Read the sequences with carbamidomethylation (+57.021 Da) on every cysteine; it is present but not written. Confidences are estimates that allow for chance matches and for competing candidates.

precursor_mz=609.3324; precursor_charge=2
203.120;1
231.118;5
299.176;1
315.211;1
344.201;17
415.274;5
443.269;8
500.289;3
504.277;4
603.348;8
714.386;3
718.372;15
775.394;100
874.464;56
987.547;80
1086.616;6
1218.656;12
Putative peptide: MVLVGDVK[hydroxyisobutyryl]DR
Match confidence: probable, 90%
Precursor mass error: +1.4 ppm
Explained intensity: 96%
Bond coverage: 7 of 9
Order not fixed by the main ion series: K8-R10
Fragment assignments:
203.120;1 (a2)
231.118;5 (b2)
299.176;1 (n/a)
315.211;1 (n/a)
344.201;17 (b3)
415.274;5 (a4)
443.269;8 (b4)
500.289;3 (b5)
504.277;4 (y3)
603.348;8 (y4)
714.386;3 (b7)
718.372;15 (y5)
775.394;100 (y6)
874.464;56 (y7)
987.547;80 (y8)
1086.616;6 (y9)
1218.656;12 (n/a)

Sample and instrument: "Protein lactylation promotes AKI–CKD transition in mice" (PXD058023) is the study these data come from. Material from Mus musculus was analysed. Digestion of the proteins employed trypsin. These spectra were measured on timsTOF Pro. Peaks come from MaxQuant's processed lists, in which most multiply charged fragments are given as 1+.